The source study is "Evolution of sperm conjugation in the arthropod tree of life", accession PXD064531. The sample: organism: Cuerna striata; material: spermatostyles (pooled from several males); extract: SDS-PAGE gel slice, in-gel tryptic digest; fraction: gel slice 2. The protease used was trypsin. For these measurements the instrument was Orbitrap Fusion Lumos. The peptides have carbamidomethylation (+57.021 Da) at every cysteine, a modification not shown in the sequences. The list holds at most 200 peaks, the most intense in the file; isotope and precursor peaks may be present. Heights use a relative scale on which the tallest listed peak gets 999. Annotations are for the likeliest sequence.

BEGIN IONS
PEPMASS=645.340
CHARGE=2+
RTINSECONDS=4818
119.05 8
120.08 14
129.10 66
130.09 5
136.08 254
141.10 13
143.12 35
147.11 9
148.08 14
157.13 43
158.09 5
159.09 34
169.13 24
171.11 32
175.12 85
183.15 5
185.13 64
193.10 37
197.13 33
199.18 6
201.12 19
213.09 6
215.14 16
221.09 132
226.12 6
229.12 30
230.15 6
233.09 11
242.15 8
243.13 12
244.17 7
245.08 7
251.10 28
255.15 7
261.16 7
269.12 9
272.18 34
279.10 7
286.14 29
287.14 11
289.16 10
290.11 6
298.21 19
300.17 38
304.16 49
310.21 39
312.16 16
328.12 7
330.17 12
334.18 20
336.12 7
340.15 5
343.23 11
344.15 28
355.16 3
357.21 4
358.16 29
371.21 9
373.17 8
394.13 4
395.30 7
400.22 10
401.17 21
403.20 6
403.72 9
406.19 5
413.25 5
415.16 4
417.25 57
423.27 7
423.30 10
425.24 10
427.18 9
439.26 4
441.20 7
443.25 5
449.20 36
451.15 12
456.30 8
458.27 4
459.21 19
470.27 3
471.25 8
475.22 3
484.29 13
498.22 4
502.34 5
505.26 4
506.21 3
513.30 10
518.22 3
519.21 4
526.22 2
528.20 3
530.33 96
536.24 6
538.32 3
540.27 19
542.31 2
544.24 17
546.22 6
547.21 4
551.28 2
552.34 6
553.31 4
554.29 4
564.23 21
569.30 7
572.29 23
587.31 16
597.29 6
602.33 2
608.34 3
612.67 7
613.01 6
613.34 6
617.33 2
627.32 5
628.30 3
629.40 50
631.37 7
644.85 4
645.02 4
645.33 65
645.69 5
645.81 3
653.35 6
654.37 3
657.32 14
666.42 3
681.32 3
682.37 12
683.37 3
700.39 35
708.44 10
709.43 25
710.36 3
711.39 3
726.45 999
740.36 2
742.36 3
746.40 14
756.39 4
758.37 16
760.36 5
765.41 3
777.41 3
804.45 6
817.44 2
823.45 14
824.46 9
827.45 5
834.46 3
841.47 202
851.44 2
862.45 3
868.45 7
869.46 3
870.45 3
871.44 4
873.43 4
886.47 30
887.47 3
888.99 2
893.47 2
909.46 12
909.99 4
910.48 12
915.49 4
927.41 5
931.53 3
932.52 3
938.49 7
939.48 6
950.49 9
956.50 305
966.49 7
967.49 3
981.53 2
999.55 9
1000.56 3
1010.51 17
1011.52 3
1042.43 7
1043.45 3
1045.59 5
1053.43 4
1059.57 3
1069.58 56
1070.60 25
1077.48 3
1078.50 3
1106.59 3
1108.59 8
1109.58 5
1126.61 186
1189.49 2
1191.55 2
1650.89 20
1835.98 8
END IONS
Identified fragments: 136.08 (imm(Y)); 143.12 (GL-CO internal); 158.09 (y1-NH3+); 169.13 (PV-CO internal); 171.11 (GL internal); 175.12 (y1+); 193.10 (a2+); 197.13 (PV internal); 201.12 (LD-CO internal); 213.09 (DP internal); 215.14 (IE-CO internal); 221.09 (b2+); 229.12 (LD internal); 243.13 (IE internal); 286.14 (GLD internal); 287.14 (y2-NH3+); 304.16 (y2+); 310.21 (PVL internal); 312.16 (DPV internal); 328.12 (DDP internal); 334.18 (b3+); 344.15 (LDD internal); 400.22 (y3-NH3+); 401.17 (GLDD internal); 417.25 (y3+); 423.30 (PVLI internal); 425.24 (DPVL internal); 427.18 (DDPV internal); 441.20 (LDDP internal); 449.20 (b4+); 513.30 (y4-NH3+); 530.33 (y4+); 536.24 (a5+); 546.22 (b5-H2O+); 552.34 (PVLIE internal); 564.23 (b5+); 629.40 (y5+); 708.44 (y6-H2O+); 709.43 (y6-NH3+); 726.45 (y6+); 760.36 (b7+); 841.47 (y7+); 938.49 (y8-H2O+); 939.48 (y8-NH3+); 956.50 (y8+); 1069.58 (y9+); 1070.60 (y9+ M+1); 1126.61 (y10+)
First choice: YGLDDPVLIER - confident, 99%
Monoisotopic mass: 1288.6663 Da; Intensity explained: 69%; Bond coverage: 10 of 10; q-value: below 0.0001; Precursor neutral mass: 1288.665 Da; Residues the ladder does not order: none